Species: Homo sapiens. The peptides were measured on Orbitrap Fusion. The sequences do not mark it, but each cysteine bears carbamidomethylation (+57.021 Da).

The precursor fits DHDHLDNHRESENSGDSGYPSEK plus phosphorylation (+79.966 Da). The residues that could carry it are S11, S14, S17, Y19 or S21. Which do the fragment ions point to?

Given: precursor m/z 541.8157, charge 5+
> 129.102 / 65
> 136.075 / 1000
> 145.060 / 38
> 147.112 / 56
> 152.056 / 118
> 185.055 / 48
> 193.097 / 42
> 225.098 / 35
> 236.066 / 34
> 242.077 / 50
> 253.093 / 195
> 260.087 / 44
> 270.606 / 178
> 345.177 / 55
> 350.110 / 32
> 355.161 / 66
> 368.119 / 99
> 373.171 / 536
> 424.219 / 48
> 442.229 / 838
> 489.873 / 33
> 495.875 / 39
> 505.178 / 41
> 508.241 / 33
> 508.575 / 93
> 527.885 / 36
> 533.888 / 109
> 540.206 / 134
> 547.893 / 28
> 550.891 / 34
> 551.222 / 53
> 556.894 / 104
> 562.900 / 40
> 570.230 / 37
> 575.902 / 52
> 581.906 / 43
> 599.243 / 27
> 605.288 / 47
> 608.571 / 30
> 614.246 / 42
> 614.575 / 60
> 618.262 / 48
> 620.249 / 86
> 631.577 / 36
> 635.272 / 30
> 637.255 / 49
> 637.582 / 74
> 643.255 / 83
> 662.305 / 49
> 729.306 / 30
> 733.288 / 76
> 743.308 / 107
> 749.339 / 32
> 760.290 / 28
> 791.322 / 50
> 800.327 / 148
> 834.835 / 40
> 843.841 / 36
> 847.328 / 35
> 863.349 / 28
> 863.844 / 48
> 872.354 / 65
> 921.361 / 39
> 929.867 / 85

The modified site is S21, giving DHDHLDNHRESENSGDSGYPS[Phospho]EK. S21 accounts for y4^2 at 270.606 and y4 at 540.206, which Y19 cannot do. The site that agrees with y4^2 at 270.606, y4 at 540.206 and y6 at 760.290 is S21 and not S17. The observation of y4^2 at 270.606, y4 at 540.206 and b15^2 at 872.354 is consistent with S21 and inconsistent with S14.

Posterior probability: 99%
Assigned peaks:
129.10: y1-H2O
136.08: imm Y
145.06: int. SG
147.11: y1
225.10: a2
242.08: int. SGD-H2O
253.09: b2
260.09: int. SGD
270.61: y4^2
345.18: y3-H3PO4
350.11: b3-H2O
368.12: b3
442.23: y4-H3PO4
495.88: b12^3
505.18: b4
533.89: b13^3
540.21: y4
562.90: b14^3
581.91: b15^3
605.29: y5-H3PO4
618.26: b5
620.25: b16^3
635.27: b10^2
733.29: b6
743.31: b12^2
749.34: y7-H3PO4
760.29: y6
791.32: b13-H2O^2
800.33: b13^2
834.84: b14-H2O^2
843.84: b14^2
847.33: b7
863.35: b15-H2O^2
863.84: b15-NH3^2
872.35: b15^2
929.87: b16^2